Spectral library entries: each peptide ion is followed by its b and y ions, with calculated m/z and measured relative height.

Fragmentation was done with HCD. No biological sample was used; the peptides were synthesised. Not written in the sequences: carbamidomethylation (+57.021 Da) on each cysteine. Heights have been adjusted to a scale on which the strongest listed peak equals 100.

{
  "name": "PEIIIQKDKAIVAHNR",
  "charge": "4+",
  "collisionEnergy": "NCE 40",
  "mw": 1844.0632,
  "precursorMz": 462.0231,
  "Mz": [175.119,213.614,227.103,249.133,289.162,298.667,340.187,390.727,426.221,453.271,454.775,473.957,497.258,512.288,566.355,568.837,576.336,596.326,640.365,694.413,696.907,709.410,753.449,780.448,908.542,1023.569,1151.664,1279.723],
  "relInt": [39.0,23.0,100.0,10.0,27.0,6.0,69.0,2.0,44.0,22.0,4.0,1.0,78.0,2.0,2.0,2.0,7.0,57.0,4.0,1.0,5.0,26.0,3.0,26.0,11.0,12.0,5.0,1.0],
  "assignment": ["y1","y3^2","b2","y4^2","y2","y5^2","b3","y7^2","y3","b4","y8^2","b13^3","y4","y9^2","b5","b10^2","y10^2","y5","y11^2","b6","y12^2","y6","y13^2","y7","y8","y9","y10","y11"]
}

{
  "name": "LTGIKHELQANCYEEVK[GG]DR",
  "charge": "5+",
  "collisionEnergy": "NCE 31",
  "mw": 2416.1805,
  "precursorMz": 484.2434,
  "Mz": [175.119,215.139,266.646,290.146,316.180,390.224,402.559,445.222,446.766,455.903,510.795,526.754,532.284,546.314,603.336,606.769,631.352,683.351,760.395,779.441,889.437,892.525,1052.501],
  "relInt": [38.0,47.0,12.0,68.0,16.0,11.0,6.0,5.0,9.0,7.0,35.0,12.0,100.0,36.0,39.0,8.0,67.0,21.0,62.0,13.0,39.0,10.0,5.0],
  "assignment": ["y1","b2","y3^2","y2","y4^2","b7^2","b11^3","y6^2","b8^2","b12^3","b9^2","y7^2","y3","b10^2","b11^2","y8^2","y4","b12^2","y5","b7","y6","b8","y7"]
}

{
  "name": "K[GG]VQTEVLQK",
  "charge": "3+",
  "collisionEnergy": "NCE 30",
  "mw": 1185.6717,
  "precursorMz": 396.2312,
  "Mz": [147.113,171.610,194.631,235.640,244.166,275.171,342.214,388.255,470.272,487.324,571.320,616.366,700.362,717.414,799.431,845.473],
  "relInt": [36.0,2.0,5.0,2.0,4.0,49.0,43.0,100.0,25.0,84.0,18.0,37.0,16.0,66.0,3.0,6.0],
  "assignment": ["y1","b2^2","y3^2","b3^2","y4^2","y2","b2","y3","b3","y4","b4","y5","b5","y6","b6","y7"]
}

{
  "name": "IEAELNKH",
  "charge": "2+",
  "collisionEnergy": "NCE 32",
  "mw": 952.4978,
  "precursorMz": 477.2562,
  "Mz": [156.077,243.134,284.172,314.171,356.193,398.215,420.714,443.214,511.299,556.298,640.341,711.378,840.421],
  "relInt": [69.0,91.0,21.0,24.0,20.0,23.0,17.0,8.0,28.0,14.0,21.0,100.0,51.0],
  "assignment": ["y1","b2","y2","b3","y6^2","y3","y7^2","b4","y4","b5","y5","y6","y7"]
}

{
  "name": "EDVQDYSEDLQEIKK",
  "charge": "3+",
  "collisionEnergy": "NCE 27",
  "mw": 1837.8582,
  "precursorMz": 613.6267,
  "Mz": [147.113,245.077,275.208,344.145,379.742,388.292,437.256,501.777,517.334,545.293,587.231,626.825,645.393,684.338,748.367,758.477,797.902,855.415,873.504,1002.547,1089.579,1252.642,1367.669],
  "relInt": [5.1,17.3,6.1,3.1,3.1,3.1,3.1,3.1,5.1,29.6,1.0,35.7,6.1,100.0,62.3,7.1,23.5,7.1,9.2,6.1,9.2,3.1,2.0],
  "assignment": ["y1","b2","y2","b3","y6^2","y3","y7^2","y8^2","y4","y9^2","b5","y10^2","y5","y11^2","y12^2","y6","y13^2","y14^2","y7","y8","y9","y10","y11"]
}

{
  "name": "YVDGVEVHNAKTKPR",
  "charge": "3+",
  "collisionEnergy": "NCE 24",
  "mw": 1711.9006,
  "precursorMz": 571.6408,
  "Mz": [263.139,378.166,407.748,435.187,476.278,525.812,534.256,590.333,639.867,668.378,725.892,775.426],
  "relInt": [17.0,4.0,1.0,2.0,2.0,4.0,1.0,13.0,3.0,15.0,100.0,7.0],
  "assignment": ["b2","b3","y7^2","b4","y8^2","y9^2","b5","y10^2","y11^2","y12^2","y13^2","y14^2"]
}

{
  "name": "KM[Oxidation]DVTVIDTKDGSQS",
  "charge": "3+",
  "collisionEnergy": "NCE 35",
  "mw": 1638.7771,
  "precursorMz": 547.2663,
  "Mz": [106.050,234.108,276.138,296.144,391.165,490.233,493.189,510.258,591.281,621.284,631.818,660.329,690.349,703.845,722.332,837.358,918.460,950.443,1019.508],
  "relInt": [61.5,4.6,6.2,4.6,7.7,21.5,3.1,3.1,55.4,18.5,3.1,3.1,100.0,6.2,23.1,35.4,6.2,9.2,3.1],
  "assignment": ["y1","y2","b2","b5^2","b3","b4","y5","b9^2","b5","y6","b11^2","b12^2","b6","b13^2","y7","y8","b8","y9","b9"]
}

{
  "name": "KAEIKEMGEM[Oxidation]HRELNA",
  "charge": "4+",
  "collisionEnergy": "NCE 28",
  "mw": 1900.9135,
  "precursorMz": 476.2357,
  "Mz": [200.139,204.098,329.182,350.205,415.726,434.206,442.266,443.714,446.225,486.239,508.758,525.254,529.254,536.746,566.948,568.268,570.361,591.947,602.266,604.963,666.787,730.835,739.385],
  "relInt": [2.9,14.3,14.3,5.7,2.9,17.1,14.3,11.4,2.9,5.7,8.6,20.0,17.1,11.4,42.8,5.7,5.7,37.1,17.1,100.0,20.0,2.9,2.9],
  "assignment": ["b2","y2","b3","b6^2","b7^2","b11^3","b4","y7^2","y4","b12^3","b9^2","y13^3","b13^3","y9^2","b14^3","y14^3","b5","y15^3","y10^2","b15^3","y11^2","y12^2","y6"]
}

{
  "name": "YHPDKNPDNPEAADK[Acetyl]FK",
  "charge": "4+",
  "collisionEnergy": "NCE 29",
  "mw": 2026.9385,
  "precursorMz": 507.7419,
  "Mz": [147.113,294.181,301.130,325.679,464.287,474.245,484.217,541.239,579.314,589.765,650.351,654.286,689.805,721.388,725.323,755.347,850.430,1081.470],
  "relInt": [11.0,19.0,100.0,8.0,23.0,9.0,10.0,94.0,59.0,18.0,54.0,26.0,13.0,79.0,2.0,3.0,7.0,1.0],
  "assignment": ["y1","y2","b2","y5^2","y3","y8^2","b8^2","b9^2","y4","b10^2","y5","b11^2","b12^2","y6","b13^2","b6","y7","b9"]
}

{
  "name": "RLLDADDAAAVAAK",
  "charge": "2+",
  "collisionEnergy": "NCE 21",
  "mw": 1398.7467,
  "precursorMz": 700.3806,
  "Mz": [147.113,218.150,289.187,471.238,498.303,506.757,556.291,591.809,601.367,799.394,902.458,1012.506,1111.574,1182.611,1253.648],
  "relInt": [25.0,30.0,35.0,21.0,100.0,23.0,74.0,69.0,52.0,27.0,67.0,34.0,31.0,30.0,77.0],
  "assignment": ["y1","y2","y3","b9^2","b4","b10^2","b11^2","b12^2","y7","b7","y10","b10","b11","b12","b13"]
}

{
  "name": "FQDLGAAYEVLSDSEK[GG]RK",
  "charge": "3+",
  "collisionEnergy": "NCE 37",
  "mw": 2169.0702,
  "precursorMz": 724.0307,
  "Mz": [147.113,276.134,303.214,381.217,391.161,482.246,538.788,545.352,588.323,652.844,674.394,703.341,734.376,761.426,769.894,805.413,833.923,876.453,890.465,947.979,963.485,1076.569,1175.638,1304.680,1467.744,1538.781],
  "relInt": [10.0,46.0,11.0,9.0,54.0,8.0,7.0,25.0,11.0,9.0,5.0,4.0,8.0,64.0,8.0,4.0,9.0,31.0,4.0,4.0,100.0,89.0,47.0,32.0,18.0,11.0],
  "assignment": ["y1","b2","y2","y5^2","b3","y7^2","y8^2","y3","y9^2","y10^2","y4","b7","y11^2","y5","y12^2","y13^2","y14^2","y6","y15^2","y16^2","y7","y8","y9","y10","y11","y12"]
}

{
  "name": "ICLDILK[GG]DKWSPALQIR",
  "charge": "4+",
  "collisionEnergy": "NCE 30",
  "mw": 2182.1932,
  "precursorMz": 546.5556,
  "Mz": [175.119,265.176,274.122,288.203,349.221,387.206,392.737,416.262,496.262,502.233,529.346,543.287,549.825,552.292,600.383,607.334,615.317,690.710,697.436,700.374,728.401,743.890,784.468,784.949,827.935,841.491,899.005,970.547,1213.669],
  "relInt": [12.0,8.0,58.0,23.0,61.0,8.0,6.0,85.0,3.0,45.0,100.0,2.0,5.0,2.0,48.0,11.0,31.0,6.0,65.0,4.0,37.0,10.0,15.0,13.0,10.0,9.0,14.0,10.0,9.0],
  "assignment": ["y1","y4^2","b2","y2","y6^2","b3","y7^2","y3","b11^3","b4","y4","b8^2","y9^2","b13^3","y5","b9^2","b5","y16^3","y6","b10^2","b6","b11^2","y7","y12^2","b13^2","y13^2","y14^2","y8","y10"]
}

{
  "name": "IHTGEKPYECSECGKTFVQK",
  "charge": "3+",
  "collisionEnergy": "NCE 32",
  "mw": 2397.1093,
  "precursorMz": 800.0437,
  "Mz": [147.113,251.150,275.171,352.198,374.240,484.255,538.262,666.357,672.308,807.472,824.840,866.887,930.935,967.503,1023.967,1074.490,1183.578,1343.608,1732.767],
  "relInt": [17.0,100.0,12.0,16.0,10.0,10.0,13.0,8.0,13.0,11.0,8.0,15.0,15.0,15.0,14.0,66.0,9.0,9.0,9.0],
  "assignment": ["y1","b2","y2","b3","y3","y8^2","b5","b6","y11^2","y7","b14^2","y14^2","y15^2","y8","y17^2","y18^2","y10","y11","y14"]
}

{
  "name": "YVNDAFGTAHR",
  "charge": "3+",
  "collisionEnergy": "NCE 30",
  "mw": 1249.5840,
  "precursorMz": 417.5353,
  "Mz": [175.119,192.111,242.635,263.139,271.146,312.178,344.680,380.198,383.215,437.712,484.263,492.209,494.733,541.284,544.268,563.246,688.353,759.390,874.417,988.460],
  "relInt": [17.0,2.0,4.0,15.0,7.0,13.0,12.0,10.0,22.0,6.0,19.0,8.0,11.0,100.0,5.0,4.0,70.0,28.0,11.0,2.0],
  "assignment": ["y1","y3^2","y4^2","b2","y5^2","y2","y6^2","y7^2","y3","y8^2","y4","b4","y9^2","y5","y10^2","b5","y6","y7","y8","y9"]
}